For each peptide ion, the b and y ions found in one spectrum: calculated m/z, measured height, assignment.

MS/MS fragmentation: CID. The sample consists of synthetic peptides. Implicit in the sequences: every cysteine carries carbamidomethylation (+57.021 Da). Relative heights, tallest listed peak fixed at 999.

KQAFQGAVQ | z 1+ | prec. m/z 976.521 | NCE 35
830.4519 <999> = b8
731.3835 <202> = b7
603.3250 <92> = b5
475.2664 <71> = b4
848.4261 <65> = y8
649.3304 <36> = y6
660.3464 <35> = b6
502.2620 <27> = y5
720.3675 <26> = y7
328.1979 <9> = b3
374.2034 <5> = y4
317.1819 <1> = y3

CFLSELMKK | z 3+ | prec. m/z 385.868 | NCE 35
368.2071 <999> = y6(2+)
424.7491 <975> = y7(2+)
308.1064 <560> = b2
260.1698 <540> = y4(2+)
498.2834 <390> = y8(2+)
406.2483 <270> = y3
147.1128 <240> = y1
505.2459 <202> = b8(2+)
519.3323 <163> = y4
637.2650 <95> = b5
275.2078 <65> = y2
735.4069 <54> = y6
508.2224 <51> = b4
648.3749 <47> = y5
324.6911 <34> = y5(2+)
203.6278 <14> = y3(2+)
750.3491 <12> = b6
138.1075 <5> = y2(2+)

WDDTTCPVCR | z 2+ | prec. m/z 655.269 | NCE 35
531.2708 <999> = y4
691.3015 <607> = y5
1008.4237 <382> = y8
792.3491 <363> = y6
893.3968 <190> = y7
779.2665 <150> = b6
335.1496 <148> = y2
619.2358 <116> = b5
518.1882 <98> = b4
302.1135 <78> = b2
1123.4507 <75> = y9
417.1405 <65> = b3
975.3876 <46> = b8
1135.4183 <41> = b9
434.2180 <28> = y3
396.6782 <18> = y6(2+)
504.7155 <14> = y8(2+)
346.1544 <6> = y5(2+)
562.2290 <4> = y9(2+)
876.3193 <4> = b7
447.2020 <4> = y7(2+)

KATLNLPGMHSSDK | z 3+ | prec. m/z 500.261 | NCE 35
429.6924 <999> = y8(2+)
685.8403 <752> = y13(2+)
676.8350 <599> = b13(2+)
858.3774 <551> = y8
650.3217 <448> = y12(2+)
641.3981 <378> = b6
436.2038 <189> = y4
528.3140 <170> = b5
761.3246 <170> = y7
573.2627 <162> = y5
486.2344 <151> = y9(2+)
599.7979 <139> = y11(2+)
175.0895 <121> = y3(2+)
414.2711 <90> = b4
532.2895 <89> = b10(2+)
543.2559 <86> = y10(2+)
795.4723 <77> = b8
287.1350 <73> = y5(2+)
619.3215 <60> = b12(2+)
200.1394 <56> = b2
398.2398 <53> = b8(2+)
463.7600 <47> = b9(2+)
704.3032 <44> = y6
926.5128 <43> = b9
147.1128 <36> = y1
1085.5044 <28> = y10
262.1397 <24> = y2
349.1718 <22> = y3
321.2027 <19> = b6(2+)
738.4509 <19> = b7
381.1660 <18> = y7(2+)
301.1870 <15> = b3
352.6552 <13> = y6(2+)
971.4615 <13> = y9

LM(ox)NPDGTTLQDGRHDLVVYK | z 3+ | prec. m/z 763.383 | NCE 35
1014.5109 <999> = y18(2+)
957.4894 <661> = y17(2+)
851.4496 <120> = y15(2+)
745.3185 <110> = b7
908.9630 <58> = y16(2+)
261.1267 <58> = b2
375.1697 <57> = b3
736.4240 <55> = y6
621.3970 <36> = y5
311.2021 <28> = y5(2+)
989.9862 <27> = b18(2+)
543.8063 <27> = y9(2+)
665.3491 <25> = y11(2+)
834.3757 <23> = b15(2+)
940.4520 <21> = b17(2+)
721.8912 <19> = y12(2+)
772.4150 <19> = y13(2+)
587.2494 <18> = b5
959.4503 <16> = b9
310.1761 <14> = y2
601.3198 <13> = y10(2+)
1086.6055 <13> = y9
1088.0286 <12> = y19(2+)
1202.5358 <11> = b11
409.2445 <9> = y3
1071.5178 <8> = b19(2+)
708.3328 <7> = b13(2+)
508.3130 <6> = y4
873.4828 <6> = y7
644.2708 <5> = b6
515.2957 <5> = y8(2+)
846.3662 <5> = b8
472.2224 <5> = b4
822.9388 <4> = y14(2+)
437.2451 <4> = y7(2+)
1329.6909 <2> = y11
776.8622 <2> = b14(2+)
890.9178 <2> = b16(2+)
1259.5573 <1> = b12
1201.6324 <1> = y10
1415.6583 <1> = b13
1552.7173 <1> = b14

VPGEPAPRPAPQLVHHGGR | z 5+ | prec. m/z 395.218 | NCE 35
474.6006 <999> = y13(3+)
388.2197 <813> = y7(2+)
331.6777 <340> = y6(2+)
486.7667 <335> = b10(2+)
599.3224 <220> = b12(2+)
383.1925 <215> = b4
480.2453 <171> = b5
334.1860 <115> = y9(3+)
282.1435 <100> = y5(2+)
535.2931 <97> = b11(2+)
530.6306 <95> = y15(3+)
452.2490 <89> = y8(2+)
500.7754 <68> = y9(2+)
426.2208 <58> = y4
213.6140 <50> = y4(2+)
498.2796 <46> = y14(3+)
536.2939 <35> = y10(2+)
197.1284 <32> = b2
563.2797 <31> = y5
259.1489 <30> = y7(3+)
289.1619 <29> = y3
551.2824 <27> = b6
655.8644 <23> = b13(2+)
442.2497 <15> = y12(3+)
175.1190 <15> = y1
254.1499 <15> = b3
648.3351 <11> = b7
592.6519 <11> = y17(3+)
221.4542 <10> = y6(3+)
561.9741 <8> = b16(3+)
516.2878 <7> = b15(3+)
451.2481 <7> = b9(2+)
402.7218 <6> = b8(2+)
662.3481 <5> = y6
573.6448 <5> = y16(3+)
145.0846 <3> = y3(2+)
795.4422 <2> = y15(2+)
711.3973 <2> = y13(2+)
705.3986 <2> = b14(2+)
842.4575 <1> = b16(2+)
662.8709 <1> = y12(2+)
232.1404 <1> = y2
888.4742 <1> = y17(2+)
775.4322 <1> = y7

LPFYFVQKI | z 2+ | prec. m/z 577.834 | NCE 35
521.2758 <999> = b4
521.2921 <999> = y8(2+)
895.4713 <229> = b7
944.5240 <155> = y7
512.2867 <143> = b8(2+)
634.3923 <125> = y5
797.4556 <119> = y6
767.4127 <103> = b6
1023.5662 <93> = b8
1041.5768 <61> = y8
472.7657 <57> = y7(2+)
260.1969 <56> = y2
211.1441 <46> = b2
244.1656 <42> = y4(2+)
668.3442 <42> = b5
358.2125 <36> = b3
487.3239 <35> = y4
388.2554 <30> = y3
399.2314 <4> = y6(2+)

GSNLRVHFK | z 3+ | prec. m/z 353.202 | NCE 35
457.2720 <999> = y7(2+)
500.7880 <170> = y8(2+)
400.2505 <135> = y6(2+)
343.7085 <66> = y5(2+)
145.0608 <65> = b2
456.2459 <55> = b8(2+)
294.1812 <37> = y2
382.7117 <26> = b7(2+)
530.3085 <22> = y4
431.2401 <22> = y3
264.6481 <17> = b5(2+)
147.1128 <14> = y1
216.1237 <9> = y3(2+)
265.6579 <8> = y4(2+)
528.2889 <8> = b5
314.1823 <6> = b6(2+)
259.1037 <6> = b3
627.3573 <3> = b6
372.1878 <2> = b4
686.4097 <1> = y5
764.4162 <1> = b7
799.4937 <1> = y6

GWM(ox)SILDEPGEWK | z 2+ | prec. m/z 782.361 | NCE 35
973.4625 <999> = y8
616.3090 <427> = y5
860.3785 <420> = y7
745.3515 <212> = y6
948.4131 <208> = b8
660.8107 <176> = y11(2+)
1173.5786 <168> = y10
591.2595 <159> = b5
704.3436 <153> = b6
1231.5299 <151> = b11
333.1921 <102> = y2
819.3705 <101> = b7
1417.6093 <60> = b12
1086.5466 <53> = y9
391.1435 <44> = b3
478.1755 <27> = b4
753.8503 <26> = y12(2+)
1320.6140 <20> = y11
519.2562 <16> = y4
1102.4874 <15> = b10
462.2347 <14> = y3
1045.4659 <10> = b9
244.1080 <9> = b2
543.7769 <3> = y9(2+)
373.1794 <2> = y6(2+)
587.2930 <1> = y10(2+)